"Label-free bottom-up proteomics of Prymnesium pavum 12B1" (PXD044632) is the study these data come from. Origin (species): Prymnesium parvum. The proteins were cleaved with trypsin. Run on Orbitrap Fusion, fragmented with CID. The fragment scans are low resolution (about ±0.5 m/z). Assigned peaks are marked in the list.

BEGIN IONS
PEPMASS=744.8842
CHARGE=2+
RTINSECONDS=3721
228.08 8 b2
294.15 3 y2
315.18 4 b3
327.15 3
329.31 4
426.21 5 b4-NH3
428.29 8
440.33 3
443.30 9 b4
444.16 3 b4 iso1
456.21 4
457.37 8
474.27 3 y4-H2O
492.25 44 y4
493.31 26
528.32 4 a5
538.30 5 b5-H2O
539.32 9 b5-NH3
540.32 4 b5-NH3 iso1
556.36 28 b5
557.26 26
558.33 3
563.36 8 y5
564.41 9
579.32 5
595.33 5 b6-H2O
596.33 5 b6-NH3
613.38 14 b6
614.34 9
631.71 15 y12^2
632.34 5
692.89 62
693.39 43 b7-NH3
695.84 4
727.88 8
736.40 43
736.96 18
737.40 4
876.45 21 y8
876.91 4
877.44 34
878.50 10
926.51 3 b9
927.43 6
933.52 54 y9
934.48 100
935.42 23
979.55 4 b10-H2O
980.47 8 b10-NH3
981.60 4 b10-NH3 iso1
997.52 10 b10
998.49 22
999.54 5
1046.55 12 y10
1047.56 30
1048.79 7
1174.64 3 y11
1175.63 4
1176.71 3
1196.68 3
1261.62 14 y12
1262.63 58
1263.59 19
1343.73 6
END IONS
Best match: VQSQLGPDTAPTFK
Confidence: 99%
Formula: C66H105N17O22
Theoretical neutral mass: 1487.7620 Da
Error: -5.5 ppm
Matched intensity: 38%
Bonds covered: 8 of 13
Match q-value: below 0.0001
Protein's organism: Prymnesium parvum
Measured neutral mass: 1487.754 Da
Residues the ladder does not order: V1-Q2, P7-T9, P11-T12, F13-K14